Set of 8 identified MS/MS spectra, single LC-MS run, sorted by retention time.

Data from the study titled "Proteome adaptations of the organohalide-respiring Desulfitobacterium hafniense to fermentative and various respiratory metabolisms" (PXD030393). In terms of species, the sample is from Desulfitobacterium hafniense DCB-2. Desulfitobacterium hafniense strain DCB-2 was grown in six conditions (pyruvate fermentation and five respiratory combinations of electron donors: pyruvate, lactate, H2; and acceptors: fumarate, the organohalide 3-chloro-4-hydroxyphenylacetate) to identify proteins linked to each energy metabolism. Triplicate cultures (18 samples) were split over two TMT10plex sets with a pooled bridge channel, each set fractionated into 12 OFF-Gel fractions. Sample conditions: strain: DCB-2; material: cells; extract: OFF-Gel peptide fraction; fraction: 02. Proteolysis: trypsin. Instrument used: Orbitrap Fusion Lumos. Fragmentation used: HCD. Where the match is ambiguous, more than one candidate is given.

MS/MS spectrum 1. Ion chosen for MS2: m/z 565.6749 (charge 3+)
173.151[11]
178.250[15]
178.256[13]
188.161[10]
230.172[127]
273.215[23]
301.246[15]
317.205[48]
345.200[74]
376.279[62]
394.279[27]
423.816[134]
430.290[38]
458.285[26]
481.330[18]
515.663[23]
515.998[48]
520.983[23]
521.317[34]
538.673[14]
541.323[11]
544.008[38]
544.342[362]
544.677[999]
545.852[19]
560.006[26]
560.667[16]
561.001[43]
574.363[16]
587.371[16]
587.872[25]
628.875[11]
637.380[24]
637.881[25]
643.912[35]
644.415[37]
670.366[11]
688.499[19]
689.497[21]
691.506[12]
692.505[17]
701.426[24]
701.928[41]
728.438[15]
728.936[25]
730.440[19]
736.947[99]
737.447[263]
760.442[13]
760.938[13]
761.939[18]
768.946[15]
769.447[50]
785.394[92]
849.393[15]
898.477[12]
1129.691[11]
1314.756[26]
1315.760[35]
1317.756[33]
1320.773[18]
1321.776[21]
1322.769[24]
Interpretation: (+229.16)-DLM(+15.99)EDLK(+229.16)K(+229.16), 90%
Modifications: a TMT 6/10/11-plex tag on the N-terminus, oxidation on M3, a TMT 6/10/11-plex tag on K7 and a TMT 6/10/11-plex tag on K8; Formula: C66[13C]12H134N13[15N]3O22S; Calculated mass: 1693.9893 Da; Matched intensity: 30%; Cleavages seen: 6 of 7
Assigned peaks:
230.172	intact tag
317.205	a1
345.200	b1
376.279	y1
423.816	y3^2
430.290	a2
458.285	b2
481.330	y4^2
541.323	b3-CH4SO
544.342	prec-CH4SO^3
545.852	y5^2
670.366	b4-CH4SO
785.394	b5-CH4SO
849.393	b5
898.477	b6-CH4SO

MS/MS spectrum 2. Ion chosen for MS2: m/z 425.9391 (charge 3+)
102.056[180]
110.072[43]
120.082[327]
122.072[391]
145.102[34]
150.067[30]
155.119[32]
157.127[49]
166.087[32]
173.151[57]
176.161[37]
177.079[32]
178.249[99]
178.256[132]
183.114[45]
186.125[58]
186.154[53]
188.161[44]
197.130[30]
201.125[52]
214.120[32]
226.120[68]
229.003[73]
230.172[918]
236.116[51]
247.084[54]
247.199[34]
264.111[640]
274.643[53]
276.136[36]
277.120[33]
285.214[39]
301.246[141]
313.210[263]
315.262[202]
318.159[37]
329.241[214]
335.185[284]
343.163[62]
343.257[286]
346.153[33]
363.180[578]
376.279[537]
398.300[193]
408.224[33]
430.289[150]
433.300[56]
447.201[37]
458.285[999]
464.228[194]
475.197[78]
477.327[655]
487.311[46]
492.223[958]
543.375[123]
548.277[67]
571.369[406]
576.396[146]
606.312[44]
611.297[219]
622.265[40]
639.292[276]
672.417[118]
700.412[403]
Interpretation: (+229.16)-VEIEVTK(+229.16), 98%
Modifications: a TMT 6/10/11-plex tag on the N-terminus and a TMT 6/10/11-plex tag on K7; Formula: C52[13C]8H104N10[15N]2O17; Calculated mass: 1274.7851 Da; Matched intensity: 43%; Cleavages seen: 6 of 6
Assigned peaks:
102.056	imm E
230.172	intact tag
301.246	a1
329.241	b1
376.279	y1
430.289	a2
458.285	b2
477.327	y2
543.375	a3
571.369	b3
576.396	y3
672.417	a4
700.412	b4

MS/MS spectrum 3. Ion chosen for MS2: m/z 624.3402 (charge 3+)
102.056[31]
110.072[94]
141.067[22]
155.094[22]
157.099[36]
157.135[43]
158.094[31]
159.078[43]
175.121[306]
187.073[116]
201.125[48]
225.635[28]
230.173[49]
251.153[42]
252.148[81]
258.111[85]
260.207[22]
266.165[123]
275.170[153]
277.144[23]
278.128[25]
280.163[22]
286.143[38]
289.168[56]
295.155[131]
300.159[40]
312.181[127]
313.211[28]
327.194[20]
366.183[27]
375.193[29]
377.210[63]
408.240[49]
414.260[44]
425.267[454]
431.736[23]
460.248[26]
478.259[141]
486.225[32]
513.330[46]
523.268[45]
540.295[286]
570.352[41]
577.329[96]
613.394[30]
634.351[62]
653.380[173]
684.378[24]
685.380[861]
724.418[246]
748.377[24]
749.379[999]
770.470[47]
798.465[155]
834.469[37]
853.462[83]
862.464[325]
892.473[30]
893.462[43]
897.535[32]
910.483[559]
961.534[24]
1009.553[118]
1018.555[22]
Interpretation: (+229.16)-M(+15.99)TVGDIVGEAIDIHR, 99%
Modifications: a TMT 6/10/11-plex tag on the N-terminus and oxidation on M1; Formula: C77[13C]4H136N21[15N]O26S; Calculated mass: 1869.9821 Da; Matched intensity: 88%; Cleavages seen: 14 of 14
Assigned peaks:
102.056	imm E
110.072	imm H
157.099	internal VG
158.094	y1-NH3
159.078	internal GE-CO
175.121	y1
187.073	internal GE
201.125	internal TV
230.173	intact tag
251.153	internal IH
258.111	internal GEA
286.143	internal GDI
295.155	y2-NH3
300.159	internal AID
312.181	y2
327.194	y5^2
366.183	internal DIH
377.210	b1
408.240	y3-NH3
414.260	b2-CH4SO
425.267	y3
460.248	b2-H2O
478.259	b2
513.330	b3-CH4SO
523.268	y4-NH3
540.295	y4
570.352	b4-CH4SO
577.329	b3
634.351	b4
653.380	y5
685.380	b5-CH4SO
724.418	y6
749.379	b5
798.465	b6-CH4SO
834.469	a6
853.462	y7
862.464	b6
892.473	y8-H2O
893.462	y8-NH3
897.535	b7-CH4SO
910.483	y8
961.534	b7
1009.553	y9
1018.555	b8

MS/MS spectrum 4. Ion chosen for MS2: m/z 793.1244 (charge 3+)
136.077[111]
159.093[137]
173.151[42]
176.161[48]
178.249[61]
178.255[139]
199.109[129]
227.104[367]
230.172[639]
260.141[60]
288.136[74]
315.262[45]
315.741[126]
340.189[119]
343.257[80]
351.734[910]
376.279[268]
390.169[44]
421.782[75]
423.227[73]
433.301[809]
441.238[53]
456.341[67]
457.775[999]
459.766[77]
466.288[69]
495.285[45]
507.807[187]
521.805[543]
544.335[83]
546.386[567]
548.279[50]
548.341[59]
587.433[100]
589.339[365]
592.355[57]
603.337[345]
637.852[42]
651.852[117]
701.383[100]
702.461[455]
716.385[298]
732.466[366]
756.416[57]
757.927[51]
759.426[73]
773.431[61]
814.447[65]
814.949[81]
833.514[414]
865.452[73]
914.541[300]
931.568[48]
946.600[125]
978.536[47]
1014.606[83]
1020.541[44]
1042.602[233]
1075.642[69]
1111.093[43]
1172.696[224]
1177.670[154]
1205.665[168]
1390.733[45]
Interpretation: (+229.16)-K(+229.16)DPDQYPEITWLGK(+229.16), 99%
Modifications: a TMT 6/10/11-plex tag on the N-terminus, a TMT 6/10/11-plex tag on K1 and a TMT 6/10/11-plex tag on K14; Formula: C102[13C]12H176N21[15N]3O30; Calculated mass: 2376.3298 Da; Matched intensity: 78%; Cleavages seen: 12 of 13
Assigned peaks:
136.077	imm Y
159.093	imm W
199.109	internal PE-CO
227.104	internal PE
230.172	intact tag
260.141	internal TW-CO
288.136	internal TW
340.189	internal PEI
351.734	b2^2
376.279	y1
390.169	internal YPE
433.301	y2
441.238	internal PEIT
457.775	b4^2
521.805	b5^2
546.386	y3
587.433	b1
603.337	b6^2
702.461	b2
716.385	b8^2
732.466	y4
814.447	b10-H2O^2
814.949	b10-H2O^2 M+1
833.514	y5
914.541	b4
946.600	y6
1014.606	a5
1042.602	b5
1075.642	y7
1172.696	y8
1177.670	a6
1205.665	b6

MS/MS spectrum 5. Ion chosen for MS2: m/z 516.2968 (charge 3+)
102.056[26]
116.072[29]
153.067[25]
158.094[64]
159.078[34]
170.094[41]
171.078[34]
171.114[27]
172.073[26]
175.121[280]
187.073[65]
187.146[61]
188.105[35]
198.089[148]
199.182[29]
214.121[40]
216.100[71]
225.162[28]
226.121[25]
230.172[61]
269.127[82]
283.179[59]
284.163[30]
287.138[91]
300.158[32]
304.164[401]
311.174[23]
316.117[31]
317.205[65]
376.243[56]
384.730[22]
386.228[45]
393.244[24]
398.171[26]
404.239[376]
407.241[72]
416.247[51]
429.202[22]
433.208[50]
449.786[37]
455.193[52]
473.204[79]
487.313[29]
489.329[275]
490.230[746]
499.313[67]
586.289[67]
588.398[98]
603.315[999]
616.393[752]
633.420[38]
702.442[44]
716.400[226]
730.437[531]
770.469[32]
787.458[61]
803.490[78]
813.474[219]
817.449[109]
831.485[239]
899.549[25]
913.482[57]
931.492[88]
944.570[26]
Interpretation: (+229.16)-SSLVNTLLGEER, 99%
Modifications: a TMT 6/10/11-plex tag on the N-terminus; Formula: C63[13C]4H116N17[15N]O23; Calculated mass: 1545.8565 Da; Matched intensity: 87%; Cleavages seen: 10 of 11
Assigned peaks:
102.056	imm E
158.094	y1-NH3
159.078	internal GE-CO
171.114	internal LG
175.121	y1
187.073	internal GE
188.105	internal NT-CO
198.089	internal NT-H2O
214.121	internal VN
216.100	internal NT
230.172	intact tag
287.138	y2-NH3
300.158	internal LGE
304.164	y2
316.117	internal GEE
317.205	b1
376.243	a2
386.228	b2-H2O
404.239	b2
429.202	internal LGEE
433.208	y3
473.204	y4-NH3
489.329	a3
490.230	y4
499.313	b3-H2O
586.289	y5-NH3
588.398	a4
603.315	y5
616.393	b4
702.442	a5
716.400	y6
730.437	b5
803.490	a6
813.474	b6-H2O
817.449	y7
831.485	b6
913.482	y8-H2O
931.492	y8
944.570	b7

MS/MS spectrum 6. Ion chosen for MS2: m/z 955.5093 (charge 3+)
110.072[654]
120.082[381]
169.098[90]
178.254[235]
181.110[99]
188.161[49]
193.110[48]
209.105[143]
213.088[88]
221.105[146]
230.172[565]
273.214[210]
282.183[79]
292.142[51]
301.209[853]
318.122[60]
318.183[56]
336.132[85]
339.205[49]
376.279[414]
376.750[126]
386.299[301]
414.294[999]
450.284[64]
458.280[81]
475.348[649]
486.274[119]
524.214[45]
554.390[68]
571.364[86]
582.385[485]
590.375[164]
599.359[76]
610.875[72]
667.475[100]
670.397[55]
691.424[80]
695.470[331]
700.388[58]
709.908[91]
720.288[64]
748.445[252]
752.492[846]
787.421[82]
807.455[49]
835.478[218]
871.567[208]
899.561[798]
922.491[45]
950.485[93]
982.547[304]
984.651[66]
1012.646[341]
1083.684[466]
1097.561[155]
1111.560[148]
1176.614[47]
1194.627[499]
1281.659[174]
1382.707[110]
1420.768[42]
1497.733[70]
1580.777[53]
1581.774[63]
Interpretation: (+229.16)-AIPAIGFIAHM(+15.99)DTSPDFSGTDVK(+229.16), 99%
Modifications: a TMT 6/10/11-plex tag on the N-terminus, oxidation on M11 and a TMT 6/10/11-plex tag on K23; Formula: C123[13C]8H204N28[15N]2O39S; Calculated mass: 2863.4832 Da; Matched intensity: 86%; Cleavages seen: 20 of 22
Assigned peaks:
110.072	imm H
120.082	imm F
169.098	internal PA
181.110	internal AH-CO
209.105	internal AH
213.088	internal PD
230.172	intact tag
273.214	a1
282.183	internal IPA
301.209	b1
318.183	internal IGF
339.205	internal PAIG
376.279	y1
386.299	a2
414.294	b2
475.348	y2
486.274	internal PAIGF
554.390	a4
582.385	b4
590.375	y3
599.359	internal PAIGFI
610.875	b10^2
667.475	a5
691.424	y4
695.470	b5
748.445	y5
752.492	b6
835.478	y6
871.567	a7
899.561	b7
982.547	y7
984.651	a8
1012.646	b8
1083.684	b9
1176.614	y9-H2O
1194.627	y9
1281.659	y10
1382.707	y11
1497.733	y12
1580.777	y13-CH4SO
1581.774	y13-CH4SO M+1

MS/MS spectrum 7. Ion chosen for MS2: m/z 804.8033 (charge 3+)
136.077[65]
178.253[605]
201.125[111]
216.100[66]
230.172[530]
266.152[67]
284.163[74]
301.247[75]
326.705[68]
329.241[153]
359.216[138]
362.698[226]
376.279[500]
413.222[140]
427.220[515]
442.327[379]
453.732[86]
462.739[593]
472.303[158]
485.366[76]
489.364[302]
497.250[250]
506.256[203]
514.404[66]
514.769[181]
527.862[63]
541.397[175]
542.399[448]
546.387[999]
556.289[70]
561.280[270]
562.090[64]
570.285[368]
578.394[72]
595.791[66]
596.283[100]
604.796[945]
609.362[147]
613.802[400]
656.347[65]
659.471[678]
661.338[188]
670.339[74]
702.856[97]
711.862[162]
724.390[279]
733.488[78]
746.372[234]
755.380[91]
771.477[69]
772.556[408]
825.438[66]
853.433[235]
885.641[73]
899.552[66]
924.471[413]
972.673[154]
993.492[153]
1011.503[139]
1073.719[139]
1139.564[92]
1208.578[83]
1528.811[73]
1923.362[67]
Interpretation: (+229.16)-ELHDEASQSLTSLILGLK(+229.16), 99%
Modifications: a TMT 6/10/11-plex tag on the N-terminus and a TMT 6/10/11-plex tag on K18; Formula: C101[13C]8H184N24[15N]2O34; Calculated mass: 2411.3677 Da; Matched intensity: 74%; Cleavages seen: 17 of 17
Assigned peaks:
201.125	internal SL
216.100	internal SQ
230.172	intact tag
359.216	b1
362.698	b4^2
376.279	y1
427.220	b5^2
453.732	b6-H2O^2
462.739	b6^2
472.303	b2
489.364	y2
497.250	b7-H2O^2
506.256	b7^2
546.387	y3
561.280	b8-H2O^2
570.285	b8^2
604.796	b9-H2O^2
609.362	b3
613.802	b9^2
659.471	y4
661.338	b10-H2O^2
670.339	b10^2
711.862	b11-H2O^2
724.390	b4
755.380	b12-H2O^2
771.477	y13-H2O^2
772.556	y5
825.438	a5
853.433	b5
885.641	y6
924.471	b6
972.673	y7
993.492	b7-H2O
1011.503	b7
1073.719	y8
1139.564	b8
1208.578	b9-H2O

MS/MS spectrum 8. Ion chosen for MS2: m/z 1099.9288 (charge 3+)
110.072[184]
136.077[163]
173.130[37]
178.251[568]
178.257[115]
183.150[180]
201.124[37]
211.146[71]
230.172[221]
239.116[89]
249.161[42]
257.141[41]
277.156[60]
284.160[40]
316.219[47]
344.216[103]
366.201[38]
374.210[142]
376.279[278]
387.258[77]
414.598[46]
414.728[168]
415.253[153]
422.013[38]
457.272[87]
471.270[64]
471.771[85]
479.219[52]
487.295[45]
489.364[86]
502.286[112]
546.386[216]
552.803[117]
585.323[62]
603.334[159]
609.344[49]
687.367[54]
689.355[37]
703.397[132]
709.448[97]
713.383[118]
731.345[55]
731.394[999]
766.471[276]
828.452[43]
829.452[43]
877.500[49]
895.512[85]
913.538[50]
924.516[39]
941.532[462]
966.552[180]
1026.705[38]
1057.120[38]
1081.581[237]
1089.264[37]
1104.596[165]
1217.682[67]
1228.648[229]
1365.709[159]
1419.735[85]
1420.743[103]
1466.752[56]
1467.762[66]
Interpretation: (+229.16)-NASTQPIYLSDVLSLTHFDAEGYGIK(+229.16), 99%
Modifications: a TMT 6/10/11-plex tag on the N-terminus and a TMT 6/10/11-plex tag on K26; Formula: C144[13C]8H235N33[15N]2O46; Calculated mass: 3296.7335 Da; Matched intensity: 79%; Cleavages seen: 21 of 25
Assigned peaks:
110.072	imm H
136.077	imm Y
173.130	internal LS-CO
183.150	internal PI-CO
201.124	internal LS
211.146	internal PI
230.172	intact tag
239.116	internal TH
249.161	internal IY-CO
277.156	internal IY
316.219	a1
344.216	b1
374.210	internal PIY
376.279	y1
387.258	a2
415.253	b2
479.219	internal YLSD
487.295	internal PIYL
489.364	y2
502.286	b3
546.386	y3
585.323	b4-H2O
603.334	b4
689.355	internal PIYLSD
703.397	a5
709.448	y4
713.383	b5-H2O
731.394	b5
766.471	y5
828.452	b6
829.452	b6 M+1
877.500	y6-H2O
895.512	y6
913.538	a7
941.532	b7
966.552	y7
1081.581	y8
1104.596	b8
1217.682	b9
1228.648	y9
1365.709	y10
1419.735	b11
1420.743	b11 M+1
1466.752	y11
1467.762	y11 M+1